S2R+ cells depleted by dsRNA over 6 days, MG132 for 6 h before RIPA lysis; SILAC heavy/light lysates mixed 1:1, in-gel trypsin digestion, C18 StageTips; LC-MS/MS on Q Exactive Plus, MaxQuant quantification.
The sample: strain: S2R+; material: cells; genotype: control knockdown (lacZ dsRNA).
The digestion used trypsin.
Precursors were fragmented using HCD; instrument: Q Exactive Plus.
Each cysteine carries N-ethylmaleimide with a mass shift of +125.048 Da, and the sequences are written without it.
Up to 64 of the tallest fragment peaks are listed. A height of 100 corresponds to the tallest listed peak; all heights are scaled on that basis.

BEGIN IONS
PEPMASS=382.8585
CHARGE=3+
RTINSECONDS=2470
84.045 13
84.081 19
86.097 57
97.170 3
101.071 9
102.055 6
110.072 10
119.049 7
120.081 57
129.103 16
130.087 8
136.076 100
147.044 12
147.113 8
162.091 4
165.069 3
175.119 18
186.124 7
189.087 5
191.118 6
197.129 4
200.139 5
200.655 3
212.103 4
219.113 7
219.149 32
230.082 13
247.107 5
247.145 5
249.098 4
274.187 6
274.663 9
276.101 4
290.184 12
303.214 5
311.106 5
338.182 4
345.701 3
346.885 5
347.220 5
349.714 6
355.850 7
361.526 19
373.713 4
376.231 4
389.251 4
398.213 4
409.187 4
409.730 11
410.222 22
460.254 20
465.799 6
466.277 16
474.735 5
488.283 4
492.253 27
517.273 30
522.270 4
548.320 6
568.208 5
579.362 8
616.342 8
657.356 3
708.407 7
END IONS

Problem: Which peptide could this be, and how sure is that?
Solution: YM(ox)QELYRK (confidence 99%)

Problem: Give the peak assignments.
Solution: 84.05 -> imm. E-H2O, 84.08 -> imm. K-NH3, 86.10 -> imm. L/I, 101.07 -> imm. Q, 102.06 -> imm. E, 129.10 -> y1-H2O, 130.09 -> y1-NH3, 136.08 -> imm. Y, 147.11 -> y1, 247.11 -> b2-CH4SO, 290.18 -> y4++, 303.21 -> y2, 311.11 -> b2, 345.70 -> y5-H2O++, 361.53 -> prec-CH4SO+++, 409.73 -> y6-H2O++, 410.22 -> y6-NH3++, 460.25 -> y7-CH4SO++, 466.28 -> y3, 492.25 -> y7++, 568.21 -> b4, 579.36 -> y4, 708.41 -> y5

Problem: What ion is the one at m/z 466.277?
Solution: The ion y3 accounts for m/z 466.277: the last 3 residues (YRK), charge 1+.

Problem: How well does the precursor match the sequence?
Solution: Expected m/z 382.8586; deviation -0.2 ppm.

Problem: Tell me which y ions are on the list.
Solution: y1, y2, y3, y4, y5 and y7.

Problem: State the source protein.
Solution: Large ribosomal subunit protein eL15 (RpL15, O17445), residues 6 to 13.